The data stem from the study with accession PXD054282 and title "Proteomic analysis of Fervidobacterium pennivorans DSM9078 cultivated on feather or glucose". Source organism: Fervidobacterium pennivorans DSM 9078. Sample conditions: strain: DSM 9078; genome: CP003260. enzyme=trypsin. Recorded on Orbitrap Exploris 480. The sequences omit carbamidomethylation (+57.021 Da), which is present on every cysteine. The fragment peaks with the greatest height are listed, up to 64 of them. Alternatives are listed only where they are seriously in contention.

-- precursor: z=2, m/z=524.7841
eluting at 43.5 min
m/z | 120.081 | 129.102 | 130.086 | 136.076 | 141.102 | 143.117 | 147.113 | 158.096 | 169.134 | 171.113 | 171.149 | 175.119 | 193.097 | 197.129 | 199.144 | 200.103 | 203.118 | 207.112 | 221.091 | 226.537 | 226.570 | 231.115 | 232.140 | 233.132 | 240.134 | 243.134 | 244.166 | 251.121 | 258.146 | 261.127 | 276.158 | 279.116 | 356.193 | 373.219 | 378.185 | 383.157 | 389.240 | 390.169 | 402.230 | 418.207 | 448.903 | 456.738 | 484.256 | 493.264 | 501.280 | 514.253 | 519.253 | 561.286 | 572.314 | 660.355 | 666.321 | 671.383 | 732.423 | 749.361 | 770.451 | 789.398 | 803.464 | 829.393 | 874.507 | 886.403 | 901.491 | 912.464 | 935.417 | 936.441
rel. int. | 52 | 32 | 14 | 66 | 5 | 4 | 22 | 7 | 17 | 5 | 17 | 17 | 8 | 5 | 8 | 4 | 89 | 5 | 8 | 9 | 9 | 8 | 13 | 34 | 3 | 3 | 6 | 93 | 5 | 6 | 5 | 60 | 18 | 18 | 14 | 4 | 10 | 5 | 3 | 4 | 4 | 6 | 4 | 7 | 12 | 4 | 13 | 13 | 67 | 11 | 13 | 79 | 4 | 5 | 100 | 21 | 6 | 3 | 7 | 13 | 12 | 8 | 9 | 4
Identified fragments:
  175.119 y1
  373.219 y3
  501.280 y4
  572.314 y5
  671.383 y6
  770.451 y7
  901.491 y8
  279.116 b2
  378.185 b3
  356.193 y3-NH3
  484.256 y4-NH3
  251.121 a2
  143.117 internal VA-CO
  171.113 internal VA
  171.149 internal VV-CO
  199.144 internal VV
  200.103 internal AQ
  231.115 internal MV
  120.081 Imm-F
Assignment: FMVVAQPTR
Estimated confidence: 99%
Other candidates: n/a
Modified residues: none; Elemental formula: C47H77N13O12S; Theoretical neutral mass: 1047.5535 Da; Share of listed intensity explained: 52%; Bond coverage: 7 of 8; Measured neutral mass: 1047.554 Da
Likely also present: M[Oxidation]IEVGDLEK, charge 2, m/z 525.26; its peaks: y1 147.113, b2 261.127, y2 276.158, y3 389.240, b3 390.169, y5 561.286, y6 660.355, y7 789.398